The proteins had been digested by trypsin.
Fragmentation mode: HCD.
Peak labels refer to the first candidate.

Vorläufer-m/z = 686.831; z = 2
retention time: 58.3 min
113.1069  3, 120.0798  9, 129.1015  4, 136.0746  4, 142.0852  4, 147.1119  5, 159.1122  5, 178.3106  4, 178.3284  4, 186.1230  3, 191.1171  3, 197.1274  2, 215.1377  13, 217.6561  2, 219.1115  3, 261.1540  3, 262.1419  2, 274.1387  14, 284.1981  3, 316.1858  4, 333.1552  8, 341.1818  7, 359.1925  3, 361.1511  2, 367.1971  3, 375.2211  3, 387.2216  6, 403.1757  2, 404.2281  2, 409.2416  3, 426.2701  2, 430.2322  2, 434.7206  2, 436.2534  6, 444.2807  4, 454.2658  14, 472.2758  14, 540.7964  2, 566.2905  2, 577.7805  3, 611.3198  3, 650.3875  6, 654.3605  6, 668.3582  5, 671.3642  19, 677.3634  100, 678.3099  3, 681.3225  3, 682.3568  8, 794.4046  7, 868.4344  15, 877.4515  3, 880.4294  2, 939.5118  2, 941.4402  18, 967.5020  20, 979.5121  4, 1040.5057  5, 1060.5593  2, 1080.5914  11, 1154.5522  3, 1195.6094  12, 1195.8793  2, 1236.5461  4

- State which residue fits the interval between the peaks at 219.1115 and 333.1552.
  The distance between the peaks is 114.0437, which fits the residue mass of asparagine (N), 114.0429.

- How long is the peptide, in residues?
  12 residues in total.

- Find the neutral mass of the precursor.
  1371.647 Da, the result of (m/z minus 1.00728) times 2.

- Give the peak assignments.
  - 147.1119: y1 +K
- 261.1540: y2 +N
- 566.2905: y5 +ASF
- 681.3225: y6 +D
- 794.4046: y7 +L
- 941.4402: y8 +M[Oxidation]
- 1040.5057: y9 +V
- 1154.5522: y10 +N
- 577.7805: y10 2+
- 219.1115: b2 +FA
- 333.1552: b3 +N
- 129.1015: y1-H2O
- 191.1171: a2
- 678.3099: p-NH3 2+
- 120.0798: immonium F

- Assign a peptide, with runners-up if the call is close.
  FANVM[Oxidation]LDASFNK
Probability correct: 99%

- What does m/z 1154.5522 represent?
  mz=1154.5522; ion=y10; description=the last 10 residues (NVMLDASFNK), charge 1+

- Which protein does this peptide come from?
  Glucose-6-phosphate 1-dehydrogenase (RHTO0S_09e01750g, A0A061B2U4, Rhodotorula toruloides), residues 222 to 233; the same sequence is also encoded elsewhere (other genes: 3).

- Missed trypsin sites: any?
  It has none.

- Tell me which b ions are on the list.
  b2 and b3.